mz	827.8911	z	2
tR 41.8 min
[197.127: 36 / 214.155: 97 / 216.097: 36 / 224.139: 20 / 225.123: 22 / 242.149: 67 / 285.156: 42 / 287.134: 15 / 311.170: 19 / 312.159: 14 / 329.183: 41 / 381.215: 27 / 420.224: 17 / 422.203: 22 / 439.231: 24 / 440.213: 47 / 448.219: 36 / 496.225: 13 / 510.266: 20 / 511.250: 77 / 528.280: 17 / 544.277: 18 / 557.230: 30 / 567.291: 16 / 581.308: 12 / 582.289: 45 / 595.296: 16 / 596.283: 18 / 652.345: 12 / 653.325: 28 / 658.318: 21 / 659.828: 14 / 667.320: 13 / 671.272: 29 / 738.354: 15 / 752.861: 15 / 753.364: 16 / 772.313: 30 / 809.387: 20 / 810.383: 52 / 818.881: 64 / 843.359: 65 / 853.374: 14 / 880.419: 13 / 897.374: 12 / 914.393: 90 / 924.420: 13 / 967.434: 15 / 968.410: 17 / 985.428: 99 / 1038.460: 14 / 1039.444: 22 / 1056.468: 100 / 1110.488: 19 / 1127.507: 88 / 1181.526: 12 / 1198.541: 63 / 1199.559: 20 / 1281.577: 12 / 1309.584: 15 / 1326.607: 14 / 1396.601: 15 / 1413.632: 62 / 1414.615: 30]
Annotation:
| m/z | ion |
|---|---|
| 214.155 | a2 |
| 216.097 | internal SQ |
| 224.139 | b2-H2O |
| 225.123 | b2-NH3 |
| 242.149 | b2 |
| 285.156 | internal AAAA |
| 287.134 | internal SQA |
| 311.170 | b3-H2O |
| 329.183 | b3 |
| 439.231 | b4-H2O |
| 440.213 | b4-NH3 |
| 510.266 | b5-H2O |
| 511.250 | b5-NH3 |
| 528.280 | b5 |
| 557.230 | y5 |
| 581.308 | b6-H2O |
| 582.289 | b6-NH3 |
| 652.345 | b7-H2O |
| 653.325 | b7-NH3 |
| 659.828 | b14-H2O^2+ |
| 671.272 | y6 |
| 752.861 | b16-H2O^2+ |
| 753.364 | b16-H2O^2+ iso1 |
| 772.313 | y7 |
| 818.881 | p-H2O^2+ |
| 843.359 | y8 |
| 897.374 | y9-NH3 |
| 914.393 | y9 |
| 968.410 | y10-NH3 |
| 985.428 | y10 |
| 1038.460 | y11-H2O |
| 1039.444 | y11-NH3 |
| 1056.468 | y11 |
| 1110.488 | y12-NH3 |
| 1127.507 | y12 |
| 1198.541 | y13 |
| 1309.584 | y14-NH3 |
| 1326.607 | y14 |
| 1396.601 | y15-NH3 |
| 1413.632 | y15 |
Peptide candidates:
1) QLSQAAAAAATNHTADN | 99%
Modifications: none
Formula: C66H107N23O27
Monoisotopic mass: 1653.7707 Da
Error: -1.8 ppm
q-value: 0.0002
Source protein: Lysine--tRNA ligase (KARS1, P37879)
Position in protein: 46-62
Measured neutral mass: 1653.768 Da
Order taken from the database: Q1-L2, H13-N17

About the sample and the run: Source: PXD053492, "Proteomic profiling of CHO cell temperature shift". Species of origin: Cricetulus griseus. Peptides were generated by digestion with trypsin. Mass spectrometer Orbitrap Eclipse, fragmentation HCD.